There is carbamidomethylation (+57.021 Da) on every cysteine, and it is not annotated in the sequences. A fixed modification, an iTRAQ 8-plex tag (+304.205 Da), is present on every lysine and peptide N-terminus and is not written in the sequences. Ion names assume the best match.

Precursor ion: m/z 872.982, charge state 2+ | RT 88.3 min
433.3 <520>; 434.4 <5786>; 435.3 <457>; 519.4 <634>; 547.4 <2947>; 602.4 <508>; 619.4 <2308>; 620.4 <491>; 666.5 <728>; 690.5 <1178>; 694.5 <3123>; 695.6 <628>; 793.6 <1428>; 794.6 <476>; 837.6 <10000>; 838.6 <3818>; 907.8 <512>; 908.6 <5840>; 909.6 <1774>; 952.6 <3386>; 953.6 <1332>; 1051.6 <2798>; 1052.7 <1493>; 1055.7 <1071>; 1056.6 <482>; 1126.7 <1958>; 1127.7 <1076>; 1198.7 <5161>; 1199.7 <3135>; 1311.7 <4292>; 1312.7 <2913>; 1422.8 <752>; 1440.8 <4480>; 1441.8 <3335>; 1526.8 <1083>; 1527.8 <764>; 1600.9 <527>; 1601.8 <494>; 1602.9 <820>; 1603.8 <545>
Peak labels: y5 619.4; y6 690.5; y7 837.6; y8 952.6; y9 1051.6; y10 1198.7; y11 1311.7; b1 434.4; b2 547.4; b3 694.5; b4 793.6; b5 908.6; b6 1055.7; b7 1126.7; y5-NH3 602.4; a2 519.4; a3 666.5; b1 iso1 435.3; y5 iso1 620.4; b3 iso1 695.6; b4 iso1 794.6; y7 iso1 838.6; b5 iso1 909.6; y8 iso1 953.6; y9 iso1 1052.7; b6 iso1 1056.6; b7 iso1 1127.7; y10 iso1 1199.7; y11 iso1 1312.7
Ranked matches:
  EIFVDFAPFLSR [99%]
PTMs: only the fixed ones
Monoisotopic mass: 1743.9503 Da
Bonds covered: 7 of 11
Order not shown by the fragments: P8-R12

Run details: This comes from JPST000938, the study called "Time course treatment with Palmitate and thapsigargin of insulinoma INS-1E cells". Source species: Rattus rattus. Sample details: material: INS-1E insulinoma cells; strain: INS-1E. For digestion, trypsin was used. Fragmentation: CID; instrument: LTQ Orbitrap Velos. Fragments were measured at unit resolution, so match them within 0.5 m/z.